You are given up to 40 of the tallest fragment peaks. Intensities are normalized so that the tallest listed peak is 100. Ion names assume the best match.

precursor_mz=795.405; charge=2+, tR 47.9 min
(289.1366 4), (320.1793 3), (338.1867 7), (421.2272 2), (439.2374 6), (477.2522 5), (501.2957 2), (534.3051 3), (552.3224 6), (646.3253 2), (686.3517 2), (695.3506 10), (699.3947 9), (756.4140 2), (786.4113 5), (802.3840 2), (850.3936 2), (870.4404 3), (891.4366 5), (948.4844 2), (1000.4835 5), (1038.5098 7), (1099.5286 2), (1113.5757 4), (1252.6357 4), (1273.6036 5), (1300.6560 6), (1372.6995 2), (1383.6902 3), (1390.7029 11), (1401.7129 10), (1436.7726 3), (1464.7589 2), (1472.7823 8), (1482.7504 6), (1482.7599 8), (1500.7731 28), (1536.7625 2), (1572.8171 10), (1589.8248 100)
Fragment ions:
y4 477.2522
y8 891.4366
y9 +F 1038.5098
y11 +TL 1252.6357
y12++ +H 695.3506
b3 +SLH 338.1867
b4 +T 439.2374
b5 +L 552.3224
b6 +F 699.3947
b7 +G 756.4140
b9 +DE 1000.4835
b10 +L 1113.5757
b11 +C[Carbamidomethyl] 1273.6036
b12 +K 1401.7129
b13 +V 1500.7731
y12-NH3 1372.6995
y12-H2O++ 686.3517
b3-H2O 320.1793
b4-H2O 421.2272
b5-H2O 534.3051
b12-H2O 1383.6902
b13-H2O 1482.7504
a13 1472.7823
precursor-H2O++ 786.4113
precursor 1589.8248
internal C[Carbamidomethyl]K 289.1366
internal LC[Carbamidomethyl]KV 501.2957
Leading candidate: SLHTLFGDELC[Carbamidomethyl]KVA
Match confidence: almost certain
Formula: C70H112N18O22S | Intensity explained: 82% | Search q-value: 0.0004 | Protein match: Albumin (ALB, P02769) | Protein positions: 89-102 | Protein's organism: Bos taurus | Precursor neutral mass: 1588.795 Da | Order taken from the database: S1-L2, D8-E9

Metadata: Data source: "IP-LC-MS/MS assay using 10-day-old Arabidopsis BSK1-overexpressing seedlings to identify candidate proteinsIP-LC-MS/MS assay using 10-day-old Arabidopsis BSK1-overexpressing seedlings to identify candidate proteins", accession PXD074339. The sample under study is from Arabidopsis thaliana. Proteolytic enzyme: trypsin. Recorded with CID fragmentation (instrument: timsTOF Pro).